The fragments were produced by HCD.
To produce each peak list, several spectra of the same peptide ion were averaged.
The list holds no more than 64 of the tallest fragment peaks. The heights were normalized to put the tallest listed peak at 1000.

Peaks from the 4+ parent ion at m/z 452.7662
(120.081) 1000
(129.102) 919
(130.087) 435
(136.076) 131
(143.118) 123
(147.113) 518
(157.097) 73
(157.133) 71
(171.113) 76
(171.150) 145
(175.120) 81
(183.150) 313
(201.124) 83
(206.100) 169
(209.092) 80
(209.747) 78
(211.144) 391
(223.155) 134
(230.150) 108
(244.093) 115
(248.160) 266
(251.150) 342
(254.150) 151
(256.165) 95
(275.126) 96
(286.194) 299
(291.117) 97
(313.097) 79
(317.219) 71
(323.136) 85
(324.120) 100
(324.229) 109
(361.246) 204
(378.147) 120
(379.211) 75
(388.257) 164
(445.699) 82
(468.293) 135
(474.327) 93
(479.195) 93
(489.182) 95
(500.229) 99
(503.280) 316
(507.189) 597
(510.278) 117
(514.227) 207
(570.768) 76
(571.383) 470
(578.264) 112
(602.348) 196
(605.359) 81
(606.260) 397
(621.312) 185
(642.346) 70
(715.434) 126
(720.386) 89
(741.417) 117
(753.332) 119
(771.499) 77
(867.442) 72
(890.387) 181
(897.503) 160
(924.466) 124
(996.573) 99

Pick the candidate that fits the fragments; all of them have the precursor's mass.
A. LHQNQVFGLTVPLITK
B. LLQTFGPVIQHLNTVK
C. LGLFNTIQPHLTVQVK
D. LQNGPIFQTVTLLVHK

A. b and y ions matched: 14 for A, 1 for B, 2 for C and 2 for D.

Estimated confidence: 0.99
Annotation: imm(F) = 120.081; y1-H2O = 129.102; y1-NH3 = 130.087; y1 = 147.113; a2 = 223.155; y2-H2O = 230.150; y2 = 248.160; b2 = 251.150; y5²⁺ = 286.194; int. PLI = 324.229; y3 = 361.246; b3 = 379.211; y4 = 474.327; b9-H2O²⁺ = 510.278; y5 = 571.383; b5 = 621.312; y13²⁺ = 715.434; b6 = 720.386; y7 = 771.499; b7 = 867.442; b8 = 924.466